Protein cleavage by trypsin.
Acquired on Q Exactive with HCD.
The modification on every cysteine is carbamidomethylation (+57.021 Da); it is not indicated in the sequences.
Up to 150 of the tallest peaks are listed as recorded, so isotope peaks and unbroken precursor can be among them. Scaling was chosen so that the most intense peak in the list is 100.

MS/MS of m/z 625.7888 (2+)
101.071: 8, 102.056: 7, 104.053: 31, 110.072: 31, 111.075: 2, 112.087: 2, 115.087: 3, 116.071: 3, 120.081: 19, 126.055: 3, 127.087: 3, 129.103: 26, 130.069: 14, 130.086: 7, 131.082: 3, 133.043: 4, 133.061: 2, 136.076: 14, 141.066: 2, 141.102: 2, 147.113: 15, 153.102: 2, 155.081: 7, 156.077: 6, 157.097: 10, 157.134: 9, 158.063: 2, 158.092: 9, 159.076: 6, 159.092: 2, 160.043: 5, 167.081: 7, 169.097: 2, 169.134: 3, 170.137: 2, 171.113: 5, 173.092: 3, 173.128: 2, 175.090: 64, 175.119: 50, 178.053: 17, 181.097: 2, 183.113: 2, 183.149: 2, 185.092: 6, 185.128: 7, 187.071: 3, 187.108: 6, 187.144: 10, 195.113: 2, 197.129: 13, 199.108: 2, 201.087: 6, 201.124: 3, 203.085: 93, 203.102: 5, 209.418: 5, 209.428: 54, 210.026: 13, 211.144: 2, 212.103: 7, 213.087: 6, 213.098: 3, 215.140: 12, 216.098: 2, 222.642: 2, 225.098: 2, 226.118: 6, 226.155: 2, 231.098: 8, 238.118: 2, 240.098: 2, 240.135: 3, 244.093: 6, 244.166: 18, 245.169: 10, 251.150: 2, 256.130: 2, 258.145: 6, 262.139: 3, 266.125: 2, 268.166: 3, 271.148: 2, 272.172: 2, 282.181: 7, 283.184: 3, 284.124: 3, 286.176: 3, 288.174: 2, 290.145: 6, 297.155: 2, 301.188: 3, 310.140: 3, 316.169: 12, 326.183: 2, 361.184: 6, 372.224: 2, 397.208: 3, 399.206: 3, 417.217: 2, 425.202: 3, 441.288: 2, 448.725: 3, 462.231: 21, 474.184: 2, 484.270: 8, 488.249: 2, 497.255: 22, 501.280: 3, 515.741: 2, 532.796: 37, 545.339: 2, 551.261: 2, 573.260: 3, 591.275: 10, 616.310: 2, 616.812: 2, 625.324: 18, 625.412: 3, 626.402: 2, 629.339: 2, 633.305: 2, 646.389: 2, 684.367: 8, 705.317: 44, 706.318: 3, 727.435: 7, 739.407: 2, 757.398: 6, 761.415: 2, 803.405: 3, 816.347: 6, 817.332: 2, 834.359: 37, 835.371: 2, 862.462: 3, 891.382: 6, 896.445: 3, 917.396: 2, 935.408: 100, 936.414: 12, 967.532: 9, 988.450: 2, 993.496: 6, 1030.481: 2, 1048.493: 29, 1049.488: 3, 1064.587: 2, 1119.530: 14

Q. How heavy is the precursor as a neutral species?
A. The m/z less the proton mass (1.00728), all multiplied by 2, is 1249.563 Da.

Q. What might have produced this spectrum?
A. MAITENETADR 0.99

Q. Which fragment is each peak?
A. 102.056 Imm-E | 104.053 Imm-M | 112.087 Imm-R-NH3 | 155.081 TA-H2O internal | 157.134 AI-CO internal | 158.092 y1-NH3 | 159.076 AD-CO internal | 173.092 TA internal | 175.090 a2 | 175.119 y1 | 185.128 AI internal | 187.071 AD internal | 187.144 IT-CO internal | 197.129 IT-H2O internal | 203.085 b2 | 203.102 TE-CO internal | 213.087 TE-H2O internal | 215.140 IT internal | 216.098 EN-CO internal | 231.098 TE internal | 244.093 EN internal | 268.166 AIT-H2O internal | 286.176 AIT internal | 288.174 a3 | 290.145 y2 | 316.169 b3 | 361.184 y3 | 399.206 b4-H2O | 417.217 b4 | 462.231 y4 | 474.184 TENE internal | 515.741 y9-H2O++ | 551.261 y10-H2O++ | 573.260 y5-H2O | 591.275 y5 | 705.317 y6 | 706.318 y6 13C | 816.347 y7-H2O | 817.332 y7-NH3 | 834.359 y7 | 917.396 y8-H2O | 935.408 y8 | 936.414 y8 13C | 1030.481 y9-H2O | 1048.493 y9 | 1049.488 y9 13C | 1119.530 y10

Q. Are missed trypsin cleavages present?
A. Zero.

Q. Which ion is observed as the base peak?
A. That peak, m/z 935.408, is y8: the last 8 residues (TENETADR), charge 1+.